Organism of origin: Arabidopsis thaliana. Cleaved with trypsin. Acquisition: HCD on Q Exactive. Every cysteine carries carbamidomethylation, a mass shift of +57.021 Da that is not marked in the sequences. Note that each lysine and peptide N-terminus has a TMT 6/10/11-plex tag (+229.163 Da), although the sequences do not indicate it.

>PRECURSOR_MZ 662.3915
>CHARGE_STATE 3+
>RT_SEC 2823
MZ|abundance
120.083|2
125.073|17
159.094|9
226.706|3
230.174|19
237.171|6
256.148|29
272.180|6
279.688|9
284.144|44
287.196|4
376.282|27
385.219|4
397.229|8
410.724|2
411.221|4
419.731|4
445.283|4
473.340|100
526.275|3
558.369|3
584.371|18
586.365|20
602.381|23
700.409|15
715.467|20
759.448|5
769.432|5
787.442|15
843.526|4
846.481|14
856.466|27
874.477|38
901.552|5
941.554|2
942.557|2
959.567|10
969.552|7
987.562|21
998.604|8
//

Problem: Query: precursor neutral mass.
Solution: 1984.153 Da. Working: subtract the proton mass 1.00728 from the m/z, then multiply by 3.

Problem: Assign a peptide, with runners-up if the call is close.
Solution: GWLNSSLPWIEPK (prob. 0.99)

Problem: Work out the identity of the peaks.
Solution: {"y2": 473.340, "PW internal": 284.144, "b6": 874.477, "PW-CO internal": 256.148, "b6-H2O": 856.466, "y1": 376.282, "y3": 602.381, "b7": 987.562, "y4": 715.467, "b3": 586.365, "cleaved tag": 230.174, "y3-H2O": 584.371, "b5": 787.442, "b4": 700.409, "a6": 846.481, "a7": 959.567, "immonium W": 159.094, "y6": 998.604, "LPW internal": 397.229, "b7-H2O": 969.552, "y2^2": 237.171, "a5": 759.448, "b5-H2O": 769.432, "y5": 901.552, "a2": 445.283, "b1": 287.196, "SSLP internal": 385.219, "PWIE internal": 526.275, "a3": 558.369}